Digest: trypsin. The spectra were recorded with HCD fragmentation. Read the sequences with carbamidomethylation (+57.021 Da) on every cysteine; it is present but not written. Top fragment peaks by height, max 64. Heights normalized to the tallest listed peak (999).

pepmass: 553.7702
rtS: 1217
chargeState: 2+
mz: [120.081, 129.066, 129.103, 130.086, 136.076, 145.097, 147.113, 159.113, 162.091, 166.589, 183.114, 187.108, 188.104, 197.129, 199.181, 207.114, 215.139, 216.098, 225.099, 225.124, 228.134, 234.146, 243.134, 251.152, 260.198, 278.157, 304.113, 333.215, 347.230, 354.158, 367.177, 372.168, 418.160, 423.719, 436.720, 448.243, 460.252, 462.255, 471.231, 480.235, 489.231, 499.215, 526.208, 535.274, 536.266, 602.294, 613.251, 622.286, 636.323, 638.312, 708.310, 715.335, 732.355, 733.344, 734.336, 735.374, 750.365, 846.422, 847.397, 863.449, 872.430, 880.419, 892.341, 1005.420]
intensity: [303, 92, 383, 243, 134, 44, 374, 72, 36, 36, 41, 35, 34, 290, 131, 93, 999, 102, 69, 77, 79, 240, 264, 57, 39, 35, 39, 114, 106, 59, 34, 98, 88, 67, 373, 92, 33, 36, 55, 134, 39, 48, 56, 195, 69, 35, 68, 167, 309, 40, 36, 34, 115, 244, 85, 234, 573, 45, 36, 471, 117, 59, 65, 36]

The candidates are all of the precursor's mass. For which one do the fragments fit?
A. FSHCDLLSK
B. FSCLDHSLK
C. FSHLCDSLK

Selected: C, FSHLCDSLK.

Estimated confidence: 99%
Ion assignments:
120.08,imm(F)
129.10,y1-H2O
130.09,y1-NH3
147.11,y1
207.11,a2
260.20,y2
347.23,y3
354.16,b3-H2O
372.17,b3
436.72,y7++
462.26,y4
471.23,y8-H2O++
480.24,y8++
526.21,int(HLCD)
622.29,y5
735.37,y6
872.43,y7
Likely interfering peptide: EIINTSDVSK, 2+, precursor 553.29. Ions: y2 234.15, b2 243.13, y3 333.22, y4 448.24, y5 535.27, y6 636.32, y7 750.37, y8 863.45